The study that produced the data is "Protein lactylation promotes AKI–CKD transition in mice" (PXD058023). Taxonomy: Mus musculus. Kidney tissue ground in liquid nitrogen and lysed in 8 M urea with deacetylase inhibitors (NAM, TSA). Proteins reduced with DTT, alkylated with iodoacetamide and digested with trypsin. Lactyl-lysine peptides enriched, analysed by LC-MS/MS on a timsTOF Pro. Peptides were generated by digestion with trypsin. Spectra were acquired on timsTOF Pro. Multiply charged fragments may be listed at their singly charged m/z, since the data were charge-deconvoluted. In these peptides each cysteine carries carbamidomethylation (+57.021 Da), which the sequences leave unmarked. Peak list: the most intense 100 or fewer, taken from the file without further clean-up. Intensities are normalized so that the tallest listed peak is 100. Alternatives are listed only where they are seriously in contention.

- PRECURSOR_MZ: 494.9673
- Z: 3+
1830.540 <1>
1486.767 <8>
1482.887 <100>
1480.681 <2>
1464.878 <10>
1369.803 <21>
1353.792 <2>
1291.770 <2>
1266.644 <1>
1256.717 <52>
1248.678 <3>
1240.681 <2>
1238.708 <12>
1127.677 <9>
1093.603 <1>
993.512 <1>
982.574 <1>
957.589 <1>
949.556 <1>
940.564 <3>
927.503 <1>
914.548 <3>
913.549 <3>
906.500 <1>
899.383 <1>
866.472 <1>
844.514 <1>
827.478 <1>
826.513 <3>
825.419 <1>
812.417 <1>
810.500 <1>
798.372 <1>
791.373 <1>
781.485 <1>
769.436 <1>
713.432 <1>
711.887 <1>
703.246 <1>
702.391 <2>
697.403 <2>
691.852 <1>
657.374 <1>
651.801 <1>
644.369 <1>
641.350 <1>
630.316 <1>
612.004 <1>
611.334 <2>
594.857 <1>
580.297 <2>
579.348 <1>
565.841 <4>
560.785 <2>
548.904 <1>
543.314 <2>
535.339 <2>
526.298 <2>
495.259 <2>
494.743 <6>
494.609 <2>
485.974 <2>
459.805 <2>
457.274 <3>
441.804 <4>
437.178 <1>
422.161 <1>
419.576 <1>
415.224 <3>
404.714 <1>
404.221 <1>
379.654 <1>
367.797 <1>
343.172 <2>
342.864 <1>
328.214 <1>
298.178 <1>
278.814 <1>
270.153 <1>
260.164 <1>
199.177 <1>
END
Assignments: parent = 1482.89; y11 = 1256.72; y12 = 1369.80; y11-H2O = 1238.71; y10 = 1127.68; b8 = 940.56; y9 2+ = 457.27; y9 M+1 = 914.55; y9 = 913.55; y4 = 415.22; y8 = 826.51; y5 = 543.31; y5-NH3 = 526.30; y11 3+ = 419.58; y7 = 713.43; b5 = 657.37; a2 = 199.18; b7 = 827.48
Candidates, best first:
#1 LLEK[+86.0368]SLGLKPGNK | 90%
Molecular formula: C67H119N17O20; Theoretical neutral mass: 1481.8817 Da; Precursor error: -1.1 ppm; Bonds covered: 9 of 12; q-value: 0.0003; Taxon: Mus musculus